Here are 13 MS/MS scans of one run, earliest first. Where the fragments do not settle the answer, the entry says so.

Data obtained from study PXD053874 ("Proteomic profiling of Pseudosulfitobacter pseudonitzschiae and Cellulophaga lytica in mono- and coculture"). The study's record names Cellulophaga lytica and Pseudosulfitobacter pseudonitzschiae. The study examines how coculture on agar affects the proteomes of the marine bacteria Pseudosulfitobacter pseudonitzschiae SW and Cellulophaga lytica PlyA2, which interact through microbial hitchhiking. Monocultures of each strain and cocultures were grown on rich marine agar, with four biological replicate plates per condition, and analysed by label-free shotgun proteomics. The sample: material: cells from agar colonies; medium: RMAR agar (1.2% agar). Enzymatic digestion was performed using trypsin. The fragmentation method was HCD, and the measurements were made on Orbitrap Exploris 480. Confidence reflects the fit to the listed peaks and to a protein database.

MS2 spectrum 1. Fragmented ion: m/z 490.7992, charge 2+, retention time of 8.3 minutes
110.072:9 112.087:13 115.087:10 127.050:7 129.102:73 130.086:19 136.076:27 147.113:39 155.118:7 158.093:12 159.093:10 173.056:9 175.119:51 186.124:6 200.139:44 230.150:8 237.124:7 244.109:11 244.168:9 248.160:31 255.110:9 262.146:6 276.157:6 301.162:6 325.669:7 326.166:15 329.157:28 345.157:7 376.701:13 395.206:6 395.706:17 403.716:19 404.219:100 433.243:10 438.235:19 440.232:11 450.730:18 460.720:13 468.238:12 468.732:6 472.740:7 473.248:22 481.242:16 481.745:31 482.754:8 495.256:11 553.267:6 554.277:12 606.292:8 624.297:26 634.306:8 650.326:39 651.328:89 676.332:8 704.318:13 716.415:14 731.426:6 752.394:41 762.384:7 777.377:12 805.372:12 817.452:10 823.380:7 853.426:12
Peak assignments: no assignments
Putative IDs: none found

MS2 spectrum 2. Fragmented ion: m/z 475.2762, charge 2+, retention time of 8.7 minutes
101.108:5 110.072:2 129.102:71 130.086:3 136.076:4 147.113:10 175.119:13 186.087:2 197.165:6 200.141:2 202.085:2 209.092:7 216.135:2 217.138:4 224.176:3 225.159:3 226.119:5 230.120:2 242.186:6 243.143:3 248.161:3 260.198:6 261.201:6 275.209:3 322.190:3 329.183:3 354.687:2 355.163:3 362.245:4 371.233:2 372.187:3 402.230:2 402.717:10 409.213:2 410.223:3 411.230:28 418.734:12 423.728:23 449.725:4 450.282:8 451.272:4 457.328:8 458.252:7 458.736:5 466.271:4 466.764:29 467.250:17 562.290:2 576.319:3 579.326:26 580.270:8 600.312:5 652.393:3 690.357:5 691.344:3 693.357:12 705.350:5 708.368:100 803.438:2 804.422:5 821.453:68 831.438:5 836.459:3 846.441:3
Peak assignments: 147.113 y1, 450.282 y3, 579.326 y4, 708.368 y5, 354.687 y5^2, 821.453 y6, 411.230 y6^2, 242.186 b2, 371.233 b3, 803.438 b6, 402.230 b6^2, 129.102 y1-18, 130.086 y1-17, 562.290 y4-17, 690.357 y5-18, 691.344 y5-17, 804.422 y6-17, 402.717 y6-17^2, 224.176 b2-18, 225.159 b2-17, 101.108 a1, 466.271 precursor-18^2, 466.764 precursor-17^2
Putative IDs:
1) KLEEFRK | highly likely, 90%
Modifications: none; Elemental formula: C43H72N12O12; Backbone bonds with an ion: 5 of 6; Species: Cellulophaga lytica

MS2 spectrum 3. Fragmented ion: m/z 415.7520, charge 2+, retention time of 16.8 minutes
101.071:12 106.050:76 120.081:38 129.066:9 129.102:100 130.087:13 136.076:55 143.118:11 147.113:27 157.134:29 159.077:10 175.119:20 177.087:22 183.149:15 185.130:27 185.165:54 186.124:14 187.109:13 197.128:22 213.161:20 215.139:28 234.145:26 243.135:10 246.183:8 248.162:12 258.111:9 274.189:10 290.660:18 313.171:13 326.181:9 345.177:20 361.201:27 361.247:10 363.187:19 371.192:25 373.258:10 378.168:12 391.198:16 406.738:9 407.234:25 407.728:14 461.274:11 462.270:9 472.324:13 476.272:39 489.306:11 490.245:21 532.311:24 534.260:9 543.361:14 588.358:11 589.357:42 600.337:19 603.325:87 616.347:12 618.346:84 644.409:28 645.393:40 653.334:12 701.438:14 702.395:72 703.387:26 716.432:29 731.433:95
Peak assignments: 147.113 y1, 248.162 y2, 361.247 y3, 489.306 y4, 618.346 y5, 731.433 y6, 213.161 b2, 129.102 y1-18, 130.087 y1-17, 600.337 y5-18, 185.165 a2, 371.192 int(LEQ), 101.071 Q immonium
Putative IDs:
1) VLEQLTK | highly likely, 95%
Modifications: none; Elemental formula: C37H67N9O12; Backbone bonds with an ion: 6 of 6; Species: Cellulophaga lytica

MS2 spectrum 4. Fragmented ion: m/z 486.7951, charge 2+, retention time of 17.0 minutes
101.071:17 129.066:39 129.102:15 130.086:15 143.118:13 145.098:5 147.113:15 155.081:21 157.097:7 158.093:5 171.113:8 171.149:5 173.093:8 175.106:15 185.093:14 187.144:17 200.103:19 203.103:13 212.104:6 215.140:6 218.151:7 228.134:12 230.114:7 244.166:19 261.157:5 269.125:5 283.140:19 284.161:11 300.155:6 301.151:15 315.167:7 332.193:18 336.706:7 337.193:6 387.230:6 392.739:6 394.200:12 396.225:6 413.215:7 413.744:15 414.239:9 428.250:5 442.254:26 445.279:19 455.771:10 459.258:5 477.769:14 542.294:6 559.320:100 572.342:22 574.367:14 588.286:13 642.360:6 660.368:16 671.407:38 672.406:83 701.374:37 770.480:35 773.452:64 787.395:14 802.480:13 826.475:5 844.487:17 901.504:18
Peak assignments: 147.113 y1, 244.166 y2, 459.258 y4, 572.342 y5, 671.407 y6, 770.480 y7, 203.103 b2, 826.475 b8, 129.102 y1-18, 130.086 y1-17, 185.093 b2-18, 284.161 b3-18, 175.106 a2
Putative IDs:
1) TTVVINTPK | highly likely, 90%
Modifications: none; Elemental formula: C43H77N11O14; Backbone bonds with an ion: 6 of 8; Species: Cellulophaga lytica
Another precursor seems to contribute: AGATINLNAK (2+), giving 129.066 b2, 200.103 b3, 218.151 y2, 301.151 b4, 332.193 y3, 445.279 y4, 559.320 y5, 672.406 y6, 773.452 y7, 844.487 y8

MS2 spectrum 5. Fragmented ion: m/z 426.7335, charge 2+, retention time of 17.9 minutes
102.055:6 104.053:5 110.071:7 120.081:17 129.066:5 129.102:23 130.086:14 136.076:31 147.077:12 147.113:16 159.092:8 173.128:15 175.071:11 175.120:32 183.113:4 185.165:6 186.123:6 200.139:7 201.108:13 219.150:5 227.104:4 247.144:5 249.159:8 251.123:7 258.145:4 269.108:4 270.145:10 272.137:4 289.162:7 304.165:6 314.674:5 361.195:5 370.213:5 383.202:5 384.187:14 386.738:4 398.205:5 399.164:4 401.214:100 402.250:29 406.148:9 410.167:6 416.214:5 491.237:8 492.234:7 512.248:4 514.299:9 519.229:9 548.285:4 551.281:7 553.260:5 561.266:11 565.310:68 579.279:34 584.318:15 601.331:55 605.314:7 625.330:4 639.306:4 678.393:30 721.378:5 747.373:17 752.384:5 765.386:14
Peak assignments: 175.120 y1, 289.162 y2, 402.250 y3, 565.310 y4, 678.393 y5, 175.071 b2, 272.137 y2-17, 548.285 y4-17, 270.145 b3-18, 147.077 a2, 136.076 Y immonium
Putative IDs:
1) SSLYLNR | highly likely, 85%
2) none of these | less likely, 15%
Modifications: none; Elemental formula: C37H61N11O12; Backbone bonds with an ion: 5 of 6; Species: Cellulophaga lytica
Another precursor seems to contribute: KEGTYVSIPER (3+), giving 258.145 b2, 401.214 y3, 416.214 b4, 514.299 y4, 579.279 b5, 601.331 y5

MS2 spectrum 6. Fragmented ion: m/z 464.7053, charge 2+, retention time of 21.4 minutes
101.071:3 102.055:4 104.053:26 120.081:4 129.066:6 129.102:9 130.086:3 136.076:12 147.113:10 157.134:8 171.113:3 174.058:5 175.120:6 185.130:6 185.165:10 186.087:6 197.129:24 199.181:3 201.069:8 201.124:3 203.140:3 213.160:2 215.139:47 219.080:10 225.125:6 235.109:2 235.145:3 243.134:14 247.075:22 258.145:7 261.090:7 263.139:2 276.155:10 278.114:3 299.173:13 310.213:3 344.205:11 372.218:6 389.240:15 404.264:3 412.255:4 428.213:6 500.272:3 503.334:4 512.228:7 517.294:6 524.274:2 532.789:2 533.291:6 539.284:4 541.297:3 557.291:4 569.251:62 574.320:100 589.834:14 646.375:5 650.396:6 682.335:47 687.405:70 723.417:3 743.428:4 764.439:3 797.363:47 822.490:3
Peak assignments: no assignments
Putative IDs: no peptide assigned
Some peaks fit a peptide that may have been co-isolated: EIIGQLEK (2+), giving 147.113 y1, 243.134 b2, 276.155 y2, 389.240 y3, 517.294 y4, 541.297 b5, 574.320 y5, 687.405 y6

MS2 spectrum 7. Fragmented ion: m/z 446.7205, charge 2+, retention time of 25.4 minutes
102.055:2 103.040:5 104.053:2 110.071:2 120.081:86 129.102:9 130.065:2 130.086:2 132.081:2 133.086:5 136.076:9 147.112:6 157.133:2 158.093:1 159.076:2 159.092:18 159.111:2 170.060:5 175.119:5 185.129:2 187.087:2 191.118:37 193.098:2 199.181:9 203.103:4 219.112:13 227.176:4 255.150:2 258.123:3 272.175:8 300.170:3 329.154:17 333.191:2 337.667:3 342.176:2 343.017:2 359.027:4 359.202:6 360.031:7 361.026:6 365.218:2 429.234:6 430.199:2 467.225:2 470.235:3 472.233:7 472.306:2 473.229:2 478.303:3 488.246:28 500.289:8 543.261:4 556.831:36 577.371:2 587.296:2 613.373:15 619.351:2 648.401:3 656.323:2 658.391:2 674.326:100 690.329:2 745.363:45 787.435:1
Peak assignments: no assignments
Putative IDs: unassigned

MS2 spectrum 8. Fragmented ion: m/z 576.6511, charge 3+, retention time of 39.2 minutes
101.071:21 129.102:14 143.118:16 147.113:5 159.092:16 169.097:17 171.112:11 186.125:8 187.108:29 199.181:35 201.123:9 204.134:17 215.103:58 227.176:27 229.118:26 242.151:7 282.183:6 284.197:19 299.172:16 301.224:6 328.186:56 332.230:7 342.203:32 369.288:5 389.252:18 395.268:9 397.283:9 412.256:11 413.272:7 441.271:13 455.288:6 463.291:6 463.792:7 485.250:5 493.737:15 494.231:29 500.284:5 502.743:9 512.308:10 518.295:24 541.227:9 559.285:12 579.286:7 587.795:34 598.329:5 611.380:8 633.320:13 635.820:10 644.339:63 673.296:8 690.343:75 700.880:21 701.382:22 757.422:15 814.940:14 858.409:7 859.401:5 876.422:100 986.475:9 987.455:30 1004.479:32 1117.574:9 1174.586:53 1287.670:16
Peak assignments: no assignments
Putative IDs: unassigned

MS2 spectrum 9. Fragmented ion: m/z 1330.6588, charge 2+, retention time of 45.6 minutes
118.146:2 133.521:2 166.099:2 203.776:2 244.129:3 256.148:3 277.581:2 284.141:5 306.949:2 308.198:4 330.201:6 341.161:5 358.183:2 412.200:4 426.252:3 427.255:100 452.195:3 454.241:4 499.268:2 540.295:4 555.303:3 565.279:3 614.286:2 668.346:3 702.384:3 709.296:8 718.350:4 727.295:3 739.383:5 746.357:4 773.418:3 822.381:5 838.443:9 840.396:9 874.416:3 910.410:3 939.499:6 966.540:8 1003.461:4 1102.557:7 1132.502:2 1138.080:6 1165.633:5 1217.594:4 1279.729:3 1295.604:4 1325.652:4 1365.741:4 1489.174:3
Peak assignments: no assignments
Putative IDs: no reliable match

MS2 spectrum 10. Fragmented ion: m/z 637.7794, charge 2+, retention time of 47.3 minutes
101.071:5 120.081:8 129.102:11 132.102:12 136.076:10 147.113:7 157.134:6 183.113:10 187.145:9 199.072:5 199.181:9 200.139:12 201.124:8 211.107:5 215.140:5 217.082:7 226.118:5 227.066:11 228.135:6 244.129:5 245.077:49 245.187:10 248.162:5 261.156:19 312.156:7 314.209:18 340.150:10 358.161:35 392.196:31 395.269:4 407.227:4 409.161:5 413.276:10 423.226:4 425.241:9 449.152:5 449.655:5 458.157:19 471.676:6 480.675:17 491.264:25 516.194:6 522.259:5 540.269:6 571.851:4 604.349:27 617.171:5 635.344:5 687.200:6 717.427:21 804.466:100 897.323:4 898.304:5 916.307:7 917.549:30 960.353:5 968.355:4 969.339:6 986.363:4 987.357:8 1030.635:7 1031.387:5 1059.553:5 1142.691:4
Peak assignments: no assignments
Putative IDs: unknown
Some peaks fit a peptide that may have been co-isolated: EDLISLLVMNK (2+), giving 147.113 y1, 245.077 b2, 261.156 y2, 358.161 b3, 392.196 y3, 491.264 y4, 604.349 y5, 804.466 y7, 917.549 y8, 1030.635 y9

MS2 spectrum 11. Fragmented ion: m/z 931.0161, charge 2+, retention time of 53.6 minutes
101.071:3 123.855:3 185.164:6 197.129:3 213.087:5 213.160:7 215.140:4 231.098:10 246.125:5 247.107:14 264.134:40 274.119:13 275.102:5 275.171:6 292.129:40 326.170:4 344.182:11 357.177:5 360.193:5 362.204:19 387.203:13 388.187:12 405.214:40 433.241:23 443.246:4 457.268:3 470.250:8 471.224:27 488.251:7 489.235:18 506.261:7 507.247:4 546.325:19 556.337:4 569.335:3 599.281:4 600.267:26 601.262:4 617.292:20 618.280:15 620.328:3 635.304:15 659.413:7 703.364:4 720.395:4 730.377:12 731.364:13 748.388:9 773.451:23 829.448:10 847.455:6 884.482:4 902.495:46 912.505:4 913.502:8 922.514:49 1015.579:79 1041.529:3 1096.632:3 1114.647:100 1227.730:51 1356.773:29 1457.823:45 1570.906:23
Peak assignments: no assignments
Putative IDs: unknown
Some peaks fit a peptide that may have been co-isolated: QYLTEIVIENILASGAK (2+), giving 275.171 y3, 292.129 b2, 362.204 y4, 405.214 b3, 433.241 y5, 506.261 b4, 546.325 y6, 635.304 b5, 659.413 y7, 748.388 b6, 773.451 y8, 847.455 b7, 902.495 y9, 1015.579 y10, 1114.647 y11, 1227.730 y12, 1356.773 y13, 1457.823 y14, 1570.906 y15

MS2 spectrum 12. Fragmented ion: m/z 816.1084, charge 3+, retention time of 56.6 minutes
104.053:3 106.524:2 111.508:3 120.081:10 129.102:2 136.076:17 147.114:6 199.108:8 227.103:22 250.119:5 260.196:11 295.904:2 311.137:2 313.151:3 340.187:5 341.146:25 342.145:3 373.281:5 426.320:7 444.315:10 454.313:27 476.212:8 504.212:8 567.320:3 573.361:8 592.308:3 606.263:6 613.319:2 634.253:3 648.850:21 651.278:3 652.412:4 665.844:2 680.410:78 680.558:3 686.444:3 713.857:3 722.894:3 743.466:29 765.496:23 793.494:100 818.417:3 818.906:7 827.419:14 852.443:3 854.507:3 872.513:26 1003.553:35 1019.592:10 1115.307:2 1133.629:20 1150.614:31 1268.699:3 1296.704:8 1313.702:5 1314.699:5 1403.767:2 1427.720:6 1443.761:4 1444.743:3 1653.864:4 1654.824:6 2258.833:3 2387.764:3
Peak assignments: no assignments
Putative IDs: unassigned

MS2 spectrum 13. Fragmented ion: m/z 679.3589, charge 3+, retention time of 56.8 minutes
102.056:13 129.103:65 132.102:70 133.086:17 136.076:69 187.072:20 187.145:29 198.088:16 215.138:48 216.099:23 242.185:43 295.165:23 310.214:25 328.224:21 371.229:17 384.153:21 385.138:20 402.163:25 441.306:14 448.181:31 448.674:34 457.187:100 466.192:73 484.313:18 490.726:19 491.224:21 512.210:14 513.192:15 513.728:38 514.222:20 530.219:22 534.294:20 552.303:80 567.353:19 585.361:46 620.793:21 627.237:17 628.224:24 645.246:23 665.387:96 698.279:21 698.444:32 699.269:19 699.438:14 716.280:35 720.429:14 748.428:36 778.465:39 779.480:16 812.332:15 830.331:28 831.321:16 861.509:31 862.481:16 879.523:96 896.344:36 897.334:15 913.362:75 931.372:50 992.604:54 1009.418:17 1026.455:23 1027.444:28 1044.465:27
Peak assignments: no assignments
Putative IDs: unassigned